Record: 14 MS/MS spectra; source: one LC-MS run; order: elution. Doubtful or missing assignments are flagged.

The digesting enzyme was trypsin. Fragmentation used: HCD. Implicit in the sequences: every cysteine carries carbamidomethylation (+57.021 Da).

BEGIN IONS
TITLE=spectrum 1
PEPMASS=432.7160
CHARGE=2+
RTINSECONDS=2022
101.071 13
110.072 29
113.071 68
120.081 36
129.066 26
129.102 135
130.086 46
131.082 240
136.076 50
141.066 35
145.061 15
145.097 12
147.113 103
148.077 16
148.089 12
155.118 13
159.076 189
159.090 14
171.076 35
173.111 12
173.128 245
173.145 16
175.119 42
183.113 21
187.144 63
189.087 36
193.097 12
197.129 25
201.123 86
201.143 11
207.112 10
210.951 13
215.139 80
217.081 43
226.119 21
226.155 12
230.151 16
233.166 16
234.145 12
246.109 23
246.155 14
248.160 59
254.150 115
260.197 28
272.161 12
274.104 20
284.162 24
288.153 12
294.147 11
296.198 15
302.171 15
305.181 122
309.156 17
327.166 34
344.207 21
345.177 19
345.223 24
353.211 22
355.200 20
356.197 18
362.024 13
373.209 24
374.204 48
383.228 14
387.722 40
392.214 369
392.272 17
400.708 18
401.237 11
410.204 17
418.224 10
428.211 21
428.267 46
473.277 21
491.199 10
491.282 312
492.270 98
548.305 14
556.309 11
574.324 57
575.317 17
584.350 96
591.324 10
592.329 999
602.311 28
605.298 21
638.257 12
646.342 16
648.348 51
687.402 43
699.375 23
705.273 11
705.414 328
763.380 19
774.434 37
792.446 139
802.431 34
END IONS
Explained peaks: 175.119 [y(1) +R], 246.155 [y(2) +A], 345.223 [y(3) +V], 492.270 [y(4) +M(ox)], 591.324 [y(5) +V], 648.348 [y(6) +G], 763.380 [y(7) +D], 217.081 [b(2) +TD], 274.104 [b(3) +G], 584.350 [y(6)-CH4SO], 699.375 [y(7)-CH4SO], 189.087 [a(2)], 246.109 [a(3)]
Proposed peptides:
1. TDGVM(ox)VAR (prob. 90%)
Calculated mass: 863.4171 Da
Intensity explained: 9%
Bond coverage: 7 of 7

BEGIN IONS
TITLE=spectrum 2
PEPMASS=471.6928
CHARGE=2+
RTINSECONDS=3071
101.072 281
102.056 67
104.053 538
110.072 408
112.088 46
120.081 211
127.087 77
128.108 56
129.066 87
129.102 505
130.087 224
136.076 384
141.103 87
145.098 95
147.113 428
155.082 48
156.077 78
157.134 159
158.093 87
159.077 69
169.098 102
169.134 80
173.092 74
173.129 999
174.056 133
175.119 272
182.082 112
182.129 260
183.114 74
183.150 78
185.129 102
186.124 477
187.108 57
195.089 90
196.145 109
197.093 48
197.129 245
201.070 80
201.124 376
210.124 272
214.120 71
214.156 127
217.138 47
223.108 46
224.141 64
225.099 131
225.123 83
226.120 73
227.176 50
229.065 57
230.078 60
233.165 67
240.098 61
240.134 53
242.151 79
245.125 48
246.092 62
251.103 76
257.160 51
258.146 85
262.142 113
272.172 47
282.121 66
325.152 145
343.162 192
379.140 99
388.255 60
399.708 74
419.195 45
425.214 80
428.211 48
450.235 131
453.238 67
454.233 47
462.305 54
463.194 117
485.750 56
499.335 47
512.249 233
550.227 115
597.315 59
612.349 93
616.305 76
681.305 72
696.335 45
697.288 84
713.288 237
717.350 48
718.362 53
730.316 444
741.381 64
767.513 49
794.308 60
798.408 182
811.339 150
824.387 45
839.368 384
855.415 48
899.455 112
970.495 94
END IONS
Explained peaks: 182.082 [y(1) +Y], 463.194 [y(4) +HGS], 550.227 [y(5) +S], 811.339 [y(7) +NF], 246.092 [b(2) +MN], 251.103 [y(2)-H2O], 794.308 [y(7)-NH3], 229.065 [b(2)-NH3], 104.053 [immonium M], 110.072 [immonium H], 120.081 [immonium F], 136.076 [immonium Y]
Proposed peptides:
1. MNFSHGSY (prob. 75%)

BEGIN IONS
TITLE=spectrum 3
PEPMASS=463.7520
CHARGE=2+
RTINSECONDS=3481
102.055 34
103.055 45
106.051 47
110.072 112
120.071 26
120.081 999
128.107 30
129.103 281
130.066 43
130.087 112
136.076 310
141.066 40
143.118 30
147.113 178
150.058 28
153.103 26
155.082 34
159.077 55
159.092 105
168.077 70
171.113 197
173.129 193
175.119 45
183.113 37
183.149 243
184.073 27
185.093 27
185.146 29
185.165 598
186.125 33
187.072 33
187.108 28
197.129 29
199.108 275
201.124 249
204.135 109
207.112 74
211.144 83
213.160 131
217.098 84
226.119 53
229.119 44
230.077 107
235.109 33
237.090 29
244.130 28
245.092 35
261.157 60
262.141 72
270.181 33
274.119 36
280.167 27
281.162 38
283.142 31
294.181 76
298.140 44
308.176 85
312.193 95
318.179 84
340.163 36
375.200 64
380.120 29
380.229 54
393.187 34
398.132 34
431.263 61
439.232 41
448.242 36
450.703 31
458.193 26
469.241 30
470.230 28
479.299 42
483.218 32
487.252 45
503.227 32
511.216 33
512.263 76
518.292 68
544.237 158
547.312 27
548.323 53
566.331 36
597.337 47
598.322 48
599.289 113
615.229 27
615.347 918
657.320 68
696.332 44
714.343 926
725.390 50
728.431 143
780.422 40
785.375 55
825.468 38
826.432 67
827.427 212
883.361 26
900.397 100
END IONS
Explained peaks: 147.113 [y(1) +K], 204.135 [y(2) +G], 544.237 [y(6)], 657.320 [y(7) +I], 714.343 [y(8) +G], 827.427 [y(9) +L], 213.160 [b(2) +VL], 270.181 [b(3) +G], 129.103 [y(1)-H2O], 130.087 [y(1)-NH3], 186.125 [y(2)-H2O], 187.108 [y(2)-NH3], 696.332 [y(8)-H2O], 185.165 [a(2)], 102.055 [immonium E]
Proposed peptides:
1. VLGID(-h2o)GGEGK (prob. 55%)
2. VLGIDGGE(-h2o)GK (prob. 35%)
These differ only in where the modification sits.
From protein: Alcohol dehydrogenase 1 (ADH1, P00330)
Residues: 198-207

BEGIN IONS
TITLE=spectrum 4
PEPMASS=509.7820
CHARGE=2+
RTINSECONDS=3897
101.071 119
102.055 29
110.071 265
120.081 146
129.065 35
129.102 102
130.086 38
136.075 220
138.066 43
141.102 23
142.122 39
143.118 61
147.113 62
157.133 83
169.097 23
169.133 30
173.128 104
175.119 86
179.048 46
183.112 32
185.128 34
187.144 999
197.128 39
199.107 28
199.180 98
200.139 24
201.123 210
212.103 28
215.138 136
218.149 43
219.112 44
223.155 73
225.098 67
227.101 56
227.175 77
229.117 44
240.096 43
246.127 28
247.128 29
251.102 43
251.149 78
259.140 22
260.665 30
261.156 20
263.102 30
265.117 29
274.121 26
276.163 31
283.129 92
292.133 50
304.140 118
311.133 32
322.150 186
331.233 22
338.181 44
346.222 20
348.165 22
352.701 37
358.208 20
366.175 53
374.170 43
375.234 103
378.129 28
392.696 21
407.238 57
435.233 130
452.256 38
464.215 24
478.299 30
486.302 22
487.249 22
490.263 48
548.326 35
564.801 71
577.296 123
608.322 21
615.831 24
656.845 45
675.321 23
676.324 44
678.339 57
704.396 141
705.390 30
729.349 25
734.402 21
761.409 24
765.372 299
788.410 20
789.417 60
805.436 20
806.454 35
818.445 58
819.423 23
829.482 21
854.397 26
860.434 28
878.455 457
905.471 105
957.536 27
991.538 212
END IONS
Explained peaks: 147.113 [y(1) +K], 218.149 [y(2) +A], 331.233 [y(3) +L], 478.299 [y(4) +F], 704.396 [y(6) +PE], 352.701 [y(6)^2+], 818.445 [y(7) +N], 905.471 [y(8) +S], 201.123 [b(2) +IS], 129.102 [y(1)-H2O], 130.086 [y(1)-NH3], 200.139 [y(2)-H2O], 183.112 [b(2)-H2O], 173.128 [a(2)], 102.055 [immonium E], 120.081 [immonium F]
Proposed peptides:
1. ISNPEFLAK (prob. 90%)
Calculated mass: 1017.5495 Da
Intensity explained: 16%
Bond coverage: 7 of 8

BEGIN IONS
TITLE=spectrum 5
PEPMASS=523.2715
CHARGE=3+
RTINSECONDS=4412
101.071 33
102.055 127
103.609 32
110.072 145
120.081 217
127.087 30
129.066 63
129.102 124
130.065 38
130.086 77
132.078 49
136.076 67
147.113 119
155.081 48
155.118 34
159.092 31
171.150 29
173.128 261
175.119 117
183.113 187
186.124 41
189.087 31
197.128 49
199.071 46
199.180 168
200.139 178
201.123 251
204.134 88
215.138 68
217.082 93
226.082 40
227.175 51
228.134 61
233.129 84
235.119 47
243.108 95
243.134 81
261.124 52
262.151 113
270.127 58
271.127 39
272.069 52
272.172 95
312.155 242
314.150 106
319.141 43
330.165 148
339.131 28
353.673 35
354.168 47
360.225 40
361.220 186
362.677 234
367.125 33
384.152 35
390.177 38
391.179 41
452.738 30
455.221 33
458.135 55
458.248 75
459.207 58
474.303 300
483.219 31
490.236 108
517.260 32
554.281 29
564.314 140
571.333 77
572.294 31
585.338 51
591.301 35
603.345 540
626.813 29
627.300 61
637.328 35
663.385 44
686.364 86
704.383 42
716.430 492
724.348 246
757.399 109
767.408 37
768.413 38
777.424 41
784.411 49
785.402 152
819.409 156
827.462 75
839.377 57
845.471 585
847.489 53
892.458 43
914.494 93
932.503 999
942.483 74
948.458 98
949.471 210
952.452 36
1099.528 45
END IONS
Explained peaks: 175.119 [y(1) +R], 490.236 [y(4) +SNN], 627.300 [y(5) +H], 314.150 [y(5)^2+], 724.348 [y(6) +P], 362.677 [y(6)^2+], 839.377 [y(7) +D], 952.452 [y(8) +L], 1099.528 [y(9) +F], 227.175 [b(2) +LL], 353.673 [y(6)-H2O^2+], 354.168 [y(6)-NH3^2+], 199.180 [a(2)], 101.071 [immonium Q], 110.072 [immonium H], 120.081 [immonium F]
Proposed peptides:
1. LLNQFLDPHSNNR (prob. 95%)
Calculated mass: 1566.7903 Da
Intensity explained: 16%
Bond coverage: 8 of 12

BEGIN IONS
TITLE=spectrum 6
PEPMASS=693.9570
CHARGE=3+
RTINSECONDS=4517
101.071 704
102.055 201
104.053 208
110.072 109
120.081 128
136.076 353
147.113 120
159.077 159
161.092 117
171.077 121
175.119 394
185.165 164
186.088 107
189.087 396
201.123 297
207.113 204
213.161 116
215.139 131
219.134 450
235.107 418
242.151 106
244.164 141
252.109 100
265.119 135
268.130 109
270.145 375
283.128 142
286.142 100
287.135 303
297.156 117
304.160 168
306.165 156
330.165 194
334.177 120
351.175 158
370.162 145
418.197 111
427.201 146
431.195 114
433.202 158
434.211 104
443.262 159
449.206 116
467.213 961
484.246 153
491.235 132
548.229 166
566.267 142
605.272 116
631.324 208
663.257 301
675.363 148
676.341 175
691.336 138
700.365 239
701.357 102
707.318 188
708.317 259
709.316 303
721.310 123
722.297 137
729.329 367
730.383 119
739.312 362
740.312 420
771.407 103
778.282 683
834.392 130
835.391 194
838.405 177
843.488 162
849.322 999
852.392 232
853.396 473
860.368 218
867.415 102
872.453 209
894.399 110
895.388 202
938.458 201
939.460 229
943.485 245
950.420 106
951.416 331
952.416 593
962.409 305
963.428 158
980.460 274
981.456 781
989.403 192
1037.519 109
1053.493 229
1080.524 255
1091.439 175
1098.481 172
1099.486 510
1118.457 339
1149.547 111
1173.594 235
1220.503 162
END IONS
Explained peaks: 175.119 [y(1) +R], 304.160 [y(2) +E], 433.202 [y(3) +E], 548.229 [y(4) +D], 663.257 [y(5) +D], 778.282 [y(6) +D], 849.322 [y(7) +A], 962.409 [y(8) +L], 1091.439 [y(9) +E], 1220.503 [y(10) +E], 252.109 [b(3) +GGH], 351.175 [b(4) +V], 566.267 [b(6) +SQ], 729.329 [b(7) +Y], 860.368 [b(8) +M], 989.403 [b(9) +E], 1118.457 [b(10) +E], 709.316 [b(13)^2+ +LAD], 287.135 [y(2)-NH3], 101.071 [immonium Q], 102.055 [immonium E], 104.053 [immonium M], 110.072 [immonium H], 136.076 [immonium Y]
Proposed peptides:
1. GGHVSQYMEELADDDEER (prob. 99%)
Calculated mass: 2078.8487 Da
Intensity explained: 31%
Bond coverage: 14 of 17

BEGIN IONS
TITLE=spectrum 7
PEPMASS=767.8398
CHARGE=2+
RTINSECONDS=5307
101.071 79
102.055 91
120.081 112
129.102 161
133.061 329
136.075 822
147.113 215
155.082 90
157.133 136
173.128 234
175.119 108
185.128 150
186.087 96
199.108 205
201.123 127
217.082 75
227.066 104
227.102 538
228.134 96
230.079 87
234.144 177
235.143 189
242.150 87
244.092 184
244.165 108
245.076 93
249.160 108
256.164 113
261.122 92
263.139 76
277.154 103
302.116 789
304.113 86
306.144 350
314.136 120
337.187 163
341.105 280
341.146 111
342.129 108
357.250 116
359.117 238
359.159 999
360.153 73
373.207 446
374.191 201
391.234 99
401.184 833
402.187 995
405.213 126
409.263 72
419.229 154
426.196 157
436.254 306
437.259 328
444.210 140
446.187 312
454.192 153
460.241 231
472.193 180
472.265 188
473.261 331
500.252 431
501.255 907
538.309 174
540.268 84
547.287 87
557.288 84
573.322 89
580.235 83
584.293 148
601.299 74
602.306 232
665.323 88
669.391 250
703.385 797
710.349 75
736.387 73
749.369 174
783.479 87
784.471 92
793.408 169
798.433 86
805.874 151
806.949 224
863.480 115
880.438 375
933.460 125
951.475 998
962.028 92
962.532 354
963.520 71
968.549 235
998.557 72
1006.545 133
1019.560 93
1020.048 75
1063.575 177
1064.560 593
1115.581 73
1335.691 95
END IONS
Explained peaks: 133.061 [y(1) +N], 359.159 [y(3) +PE], 446.187 [y(4) +S], 306.144 [b(3) +AAY], 419.229 [b(4) +L], 547.287 [b(5) +Q], 710.349 [b(6) +Y], 244.092 [y(2)-H2O], 245.076 [y(2)-NH3], 341.146 [y(3)-H2O], 342.129 [y(3)-NH3], 391.234 [a(4)], 101.071 [immonium Q], 102.055 [immonium E], 136.075 [immonium Y]
Proposed peptides:
1. AAYLQYYSESPEN (prob. 99%)
Calculated mass: 1533.6624 Da
Intensity explained: 18%
Bond coverage: 7 of 12

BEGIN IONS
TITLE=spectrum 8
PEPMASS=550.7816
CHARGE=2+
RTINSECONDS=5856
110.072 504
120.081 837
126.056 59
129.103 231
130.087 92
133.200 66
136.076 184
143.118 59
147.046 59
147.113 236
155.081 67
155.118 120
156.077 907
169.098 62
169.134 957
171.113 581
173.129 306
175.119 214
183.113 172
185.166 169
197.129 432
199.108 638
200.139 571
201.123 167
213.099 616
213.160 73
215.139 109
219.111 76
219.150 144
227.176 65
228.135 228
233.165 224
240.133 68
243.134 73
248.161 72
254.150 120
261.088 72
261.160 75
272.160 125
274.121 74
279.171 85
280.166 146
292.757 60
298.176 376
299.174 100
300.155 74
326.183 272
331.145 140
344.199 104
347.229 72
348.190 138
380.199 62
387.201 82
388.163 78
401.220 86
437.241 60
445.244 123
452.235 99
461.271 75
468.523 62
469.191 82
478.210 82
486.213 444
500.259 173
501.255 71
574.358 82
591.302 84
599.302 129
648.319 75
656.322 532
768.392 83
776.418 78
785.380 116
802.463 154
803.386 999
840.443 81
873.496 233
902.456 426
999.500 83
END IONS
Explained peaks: 156.077 [y(1) +H], 213.099 [y(2) +G], 326.183 [y(3) +L], 486.213 [y(4) +C], 599.302 [y(5) +I], 300.155 [y(5)^2+], 656.322 [y(6) +G], 803.386 [y(7) +F], 902.456 [y(8) +V], 999.500 [y(9) +P], 500.259 [y(9)^2+], 199.108 [b(2) +TP], 298.176 [b(3) +V], 445.244 [b(4) +F], 280.166 [b(3)-H2O], 171.113 [a(2)], 169.134 [internal PV-CO], 197.129 [internal PV], 274.121 [internal IC], 331.145 [internal GIC], 344.199 [internal PVF], 401.220 [internal PVFG], 478.210 [internal FGIC], 110.072 [immonium H], 120.081 [immonium F]
Proposed peptides:
1. TPVFGICLGH (prob. 99%)
Calculated mass: 1099.5485 Da
Intensity explained: 60%
Bond coverage: 9 of 9
From protein: Pyrimidine-specific carbamoyl phosphate synthase-aspartate carbamoyl transferase (URA2, A0A1D8PTD1)
Residues: 299-308

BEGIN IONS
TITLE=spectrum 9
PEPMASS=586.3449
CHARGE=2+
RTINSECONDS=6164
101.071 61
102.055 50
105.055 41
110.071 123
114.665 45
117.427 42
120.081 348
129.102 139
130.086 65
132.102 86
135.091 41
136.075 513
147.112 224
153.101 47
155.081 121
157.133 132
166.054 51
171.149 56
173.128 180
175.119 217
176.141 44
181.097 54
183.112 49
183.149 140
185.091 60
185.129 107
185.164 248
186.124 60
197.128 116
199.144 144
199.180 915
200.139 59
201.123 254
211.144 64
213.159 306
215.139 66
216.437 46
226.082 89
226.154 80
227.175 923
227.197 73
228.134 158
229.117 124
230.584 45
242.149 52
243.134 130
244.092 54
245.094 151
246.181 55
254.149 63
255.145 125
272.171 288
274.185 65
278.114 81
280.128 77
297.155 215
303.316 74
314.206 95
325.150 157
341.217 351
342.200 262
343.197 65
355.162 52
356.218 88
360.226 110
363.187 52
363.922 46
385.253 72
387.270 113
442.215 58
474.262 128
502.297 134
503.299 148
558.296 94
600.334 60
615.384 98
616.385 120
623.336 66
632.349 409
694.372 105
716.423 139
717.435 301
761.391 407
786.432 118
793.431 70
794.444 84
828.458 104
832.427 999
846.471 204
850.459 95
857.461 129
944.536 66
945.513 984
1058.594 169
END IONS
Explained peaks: 175.119 [y(1) +R], 272.171 [y(2) +P], 385.253 [y(3) +I], 632.349 [y(5) +GW(kyn)], 761.391 [y(6) +E], 832.427 [y(7) +A], 945.513 [y(8) +I], 1058.594 [y(9) +L], 227.175 [b(2) +IL], 255.145 [y(2)-NH3], 558.296 [y(4)-NH3], 199.180 [a(2)], 102.055 [immonium E]
Proposed peptides:
1. ILIAEGW(kyn)IPR (prob. 90%)
Calculated mass: 1170.6761 Da
Intensity explained: 38%
Bond coverage: 8 of 9

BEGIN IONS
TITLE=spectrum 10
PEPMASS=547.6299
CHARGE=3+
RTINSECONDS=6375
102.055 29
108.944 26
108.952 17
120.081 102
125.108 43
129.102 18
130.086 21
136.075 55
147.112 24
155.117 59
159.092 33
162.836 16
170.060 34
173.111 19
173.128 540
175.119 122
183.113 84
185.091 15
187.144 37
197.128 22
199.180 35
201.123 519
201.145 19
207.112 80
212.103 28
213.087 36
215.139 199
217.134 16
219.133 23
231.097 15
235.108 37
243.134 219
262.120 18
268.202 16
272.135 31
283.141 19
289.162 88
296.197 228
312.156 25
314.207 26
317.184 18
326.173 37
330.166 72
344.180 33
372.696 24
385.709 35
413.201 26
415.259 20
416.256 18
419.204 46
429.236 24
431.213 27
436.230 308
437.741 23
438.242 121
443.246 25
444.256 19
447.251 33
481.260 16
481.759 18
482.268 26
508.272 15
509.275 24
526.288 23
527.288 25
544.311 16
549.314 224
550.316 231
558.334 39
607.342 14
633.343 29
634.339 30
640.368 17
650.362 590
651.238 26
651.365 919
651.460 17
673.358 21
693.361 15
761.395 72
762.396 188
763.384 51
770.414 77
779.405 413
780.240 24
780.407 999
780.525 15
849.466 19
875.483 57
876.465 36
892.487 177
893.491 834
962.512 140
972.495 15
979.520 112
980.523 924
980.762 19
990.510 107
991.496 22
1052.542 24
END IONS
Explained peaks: none
Proposed peptides: unknown

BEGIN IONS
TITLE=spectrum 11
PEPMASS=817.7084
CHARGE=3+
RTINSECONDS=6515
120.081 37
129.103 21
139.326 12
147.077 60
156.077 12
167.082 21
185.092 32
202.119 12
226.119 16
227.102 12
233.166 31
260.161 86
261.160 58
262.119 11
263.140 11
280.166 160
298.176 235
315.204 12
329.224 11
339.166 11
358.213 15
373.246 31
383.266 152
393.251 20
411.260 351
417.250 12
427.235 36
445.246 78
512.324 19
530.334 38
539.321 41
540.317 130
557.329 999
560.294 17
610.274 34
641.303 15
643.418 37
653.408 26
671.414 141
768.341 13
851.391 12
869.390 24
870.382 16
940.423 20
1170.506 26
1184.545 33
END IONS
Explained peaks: 156.077 [y(1) +H], 610.274 [y(5)], 768.341 [y(7) +GT], 869.390 [y(8) +T], 940.423 [y(9) +A], 1184.545 [y(11) +PF], 641.303 [y(12)^2+ +P], 851.391 [b(7)], 1170.506 [b(10) +FDG], 226.119 [b(2)-H2O], 227.102 [b(2)-NH3], 120.081 [immonium F]
Proposed peptides:
1. DKPEFSFFDGPPFATGTPHYGH (prob. 90%)
Calculated mass: 2450.0968 Da
Intensity explained: 8%
Bond coverage: 8 of 21

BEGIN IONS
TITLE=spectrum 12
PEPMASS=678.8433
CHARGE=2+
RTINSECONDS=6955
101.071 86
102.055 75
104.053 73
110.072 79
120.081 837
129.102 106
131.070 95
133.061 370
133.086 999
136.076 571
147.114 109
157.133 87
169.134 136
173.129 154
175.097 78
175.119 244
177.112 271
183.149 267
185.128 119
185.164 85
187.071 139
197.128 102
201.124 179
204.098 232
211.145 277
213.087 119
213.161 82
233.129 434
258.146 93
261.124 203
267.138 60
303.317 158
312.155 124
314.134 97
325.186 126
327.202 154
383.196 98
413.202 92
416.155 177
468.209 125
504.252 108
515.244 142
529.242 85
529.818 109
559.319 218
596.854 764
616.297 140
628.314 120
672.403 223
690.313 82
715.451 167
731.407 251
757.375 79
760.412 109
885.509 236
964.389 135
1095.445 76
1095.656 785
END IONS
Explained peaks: 133.061 [y(1) +N], 204.098 [y(2) +A], 515.244 [y(5) +PDV], 616.297 [y(6) +T], 213.161 [b(2) +VI], 327.202 [b(3) +N], 628.314 [b(5) +WD], 187.071 [y(2)-NH3], 185.164 [a(2)]
Proposed peptides:
1. VINWDITPDVAN (prob. 90%)
Calculated mass: 1355.6721 Da
Intensity explained: 12%
Bond coverage: 7 of 11

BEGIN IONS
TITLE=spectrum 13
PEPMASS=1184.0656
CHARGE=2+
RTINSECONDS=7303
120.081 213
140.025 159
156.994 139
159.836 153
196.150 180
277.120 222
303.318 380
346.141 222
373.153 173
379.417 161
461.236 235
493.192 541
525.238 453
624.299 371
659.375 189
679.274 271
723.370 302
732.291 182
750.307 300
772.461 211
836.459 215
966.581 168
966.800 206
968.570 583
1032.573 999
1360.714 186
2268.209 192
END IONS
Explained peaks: 525.238 [y(5)], 624.299 [y(6) +V], 723.370 [y(7) +V], 836.459 [y(8) +I], 1032.573 [y(10) +PV], 1360.714 [y(13) +NDV], 493.192 [b(4)], 679.274 [b(5) +W], 750.307 [b(6) +A], 277.120 [y(2)-NH3], 461.236 [y(5)-CH4SO], 659.375 [y(7)-CH4SO], 772.461 [y(8)-CH4SO], 968.570 [y(10)-CH4SO], 346.141 [b(3)-H2O], 732.291 [b(6)-H2O], 120.081 [immonium F]
Proposed peptides:
1. DTFEWAQENDVPVIVVSSGM(ox)K (prob. 90%)
Calculated mass: 2366.1100 Da
Intensity explained: 75%
Bond coverage: 9 of 20

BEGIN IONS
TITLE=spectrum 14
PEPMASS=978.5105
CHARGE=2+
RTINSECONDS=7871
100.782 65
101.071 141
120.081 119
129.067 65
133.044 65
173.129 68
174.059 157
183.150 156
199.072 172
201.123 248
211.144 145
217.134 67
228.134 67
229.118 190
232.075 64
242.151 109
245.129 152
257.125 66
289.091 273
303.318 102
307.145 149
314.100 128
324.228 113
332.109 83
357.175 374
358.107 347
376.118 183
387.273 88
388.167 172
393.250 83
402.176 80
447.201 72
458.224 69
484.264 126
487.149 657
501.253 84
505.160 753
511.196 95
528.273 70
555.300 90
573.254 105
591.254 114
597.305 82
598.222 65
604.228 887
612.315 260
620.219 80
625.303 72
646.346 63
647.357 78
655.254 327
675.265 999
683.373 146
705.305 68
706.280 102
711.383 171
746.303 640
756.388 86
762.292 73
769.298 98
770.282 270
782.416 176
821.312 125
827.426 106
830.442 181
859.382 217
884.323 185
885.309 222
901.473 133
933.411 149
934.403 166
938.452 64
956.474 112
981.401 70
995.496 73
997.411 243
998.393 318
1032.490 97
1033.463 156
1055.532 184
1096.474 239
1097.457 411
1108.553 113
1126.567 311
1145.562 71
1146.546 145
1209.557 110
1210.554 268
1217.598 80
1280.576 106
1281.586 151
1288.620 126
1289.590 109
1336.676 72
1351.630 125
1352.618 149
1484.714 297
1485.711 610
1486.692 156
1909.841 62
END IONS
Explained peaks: 830.442 [y(8)], 901.473 [y(9) +A], 242.151 [b(2) +IQ], 528.273 [b(5) +QGT], 756.388 [b(7) +DL], 827.426 [b(8) +A], 956.474 [b(9) +E], 1055.532 [b(10) +V], 1126.567 [b(11) +A], 201.123 [y(2)-H2O], 625.303 [b(6)-H2O], 938.452 [b(9)-H2O], 1108.553 [b(11)-H2O], 101.071 [immonium Q], 133.044 [immonium C(cam)]
Proposed peptides:
1. IQQGTDLAEVAPILCAGVT (prob. 90%)
Calculated mass: 1955.0034 Da
Intensity explained: 11%
Bond coverage: 7 of 18